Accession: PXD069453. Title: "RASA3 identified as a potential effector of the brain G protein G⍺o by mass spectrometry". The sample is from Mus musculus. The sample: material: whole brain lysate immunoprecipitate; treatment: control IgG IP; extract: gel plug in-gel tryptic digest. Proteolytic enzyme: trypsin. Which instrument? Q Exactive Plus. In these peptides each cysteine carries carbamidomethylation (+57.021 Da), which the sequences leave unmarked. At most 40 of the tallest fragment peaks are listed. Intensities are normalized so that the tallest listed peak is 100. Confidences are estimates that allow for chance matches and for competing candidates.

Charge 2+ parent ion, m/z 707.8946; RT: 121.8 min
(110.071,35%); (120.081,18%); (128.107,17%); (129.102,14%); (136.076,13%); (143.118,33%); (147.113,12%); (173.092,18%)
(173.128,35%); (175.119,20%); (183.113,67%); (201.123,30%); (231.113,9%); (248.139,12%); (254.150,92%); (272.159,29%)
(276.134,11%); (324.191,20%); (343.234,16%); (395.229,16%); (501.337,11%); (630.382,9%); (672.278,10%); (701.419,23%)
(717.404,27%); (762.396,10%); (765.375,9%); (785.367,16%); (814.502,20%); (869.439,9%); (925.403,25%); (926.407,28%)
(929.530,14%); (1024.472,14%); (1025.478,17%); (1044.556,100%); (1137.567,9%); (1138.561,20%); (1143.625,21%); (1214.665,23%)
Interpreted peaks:
m/z 147.11: y1
m/z 501.34: y4
m/z 630.38: y5
m/z 701.42: y6
m/z 814.50: y7
m/z 929.53: y8
m/z 1044.56: y9
m/z 1143.63: y10
m/z 1214.67: y11
m/z 201.12: b2
m/z 272.16: b3
m/z 129.10: y1-H2O
m/z 183.11: b2-H2O
m/z 254.15: b3-H2O
m/z 1025.48: b10-NH3
m/z 1138.56: b11-NH3
m/z 173.13: a2
m/z 173.09: internal TA
Ranked matches:
* VTAVN(+0.98)DIAEQLLK (confidence 99%)
Modified residues: deamidation on N5
Chemical formula: C62H107N15O22
Calculated monoisotopic mass: 1413.7715 Da
Precursor error: +2.2 ppm
Bonds covered: 9 of 12
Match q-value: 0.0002
Precursor neutral mass: 1413.775 Da
Stretches of unproven order: V1-T2, Q10-L12